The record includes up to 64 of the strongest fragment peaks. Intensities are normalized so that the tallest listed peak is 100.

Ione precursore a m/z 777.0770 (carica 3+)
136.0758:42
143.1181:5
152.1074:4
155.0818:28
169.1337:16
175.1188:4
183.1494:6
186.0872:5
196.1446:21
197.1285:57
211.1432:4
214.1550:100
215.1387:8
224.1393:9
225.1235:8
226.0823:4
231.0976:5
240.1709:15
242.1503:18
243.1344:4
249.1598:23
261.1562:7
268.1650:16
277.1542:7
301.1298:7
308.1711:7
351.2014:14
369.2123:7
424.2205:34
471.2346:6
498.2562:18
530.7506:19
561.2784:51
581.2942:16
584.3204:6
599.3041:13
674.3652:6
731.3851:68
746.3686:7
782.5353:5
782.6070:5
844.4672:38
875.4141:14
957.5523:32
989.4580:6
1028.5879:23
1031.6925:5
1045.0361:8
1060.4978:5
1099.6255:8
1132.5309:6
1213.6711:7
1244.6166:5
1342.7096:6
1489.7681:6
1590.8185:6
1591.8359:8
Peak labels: 261.1562: y3, 424.2205: y4, 561.2784: y5, 674.3652: y6, 731.3851: y7, 844.4672: y8, 957.5523: y9, 1028.5879: y10, 1099.6255: y11, 1213.6711: y12, 1342.7096: y13, 1489.7681: y14, 1590.8185: y15, 242.1503: b2, 224.1393: b2-H2O, 225.1235: b2-NH3, 214.1550: a2, 155.0818: PG internal, 183.1494: IP-CO internal, 186.0872: NA internal, 197.1285: IT-H2O internal, 211.1432: IP internal, 215.1387: IT internal, 231.0976: TE internal, 268.1650: IPG internal, 301.1298: HY internal, 308.1711: GIH internal, 369.2123: PGIT internal, 471.2346: GIHY internal, 498.2562: PGITE internal, 599.3041: PGITET internal, 136.0758: imm(Y)
Top candidate: QIPGITETFENAALIGIHYGGK
Conf.: very strong
Could also be: n/a
Modifications: none
Molecular formula: C106H165N27O32
Calculated mass: 2328.2114 Da
Precursor mass error: -1.0 ppm
Matched intensity: 74%
Protein: Tocopherol cyclase, chloroplastic (KK1_011389, A0A151TDM4)
Taxon: Cajanus cajan
Measured neutral mass: 2328.209 Da
Residues whose order the peaks leave open: Q1-I2, P3-E7, G20-K22

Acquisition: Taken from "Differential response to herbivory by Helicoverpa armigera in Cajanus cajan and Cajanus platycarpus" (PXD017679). This one is from Cajanus cajan. Sample conditions: material: leaf. The peptides come from proteins digested with trypsin. Instrument = Q Exactive HF.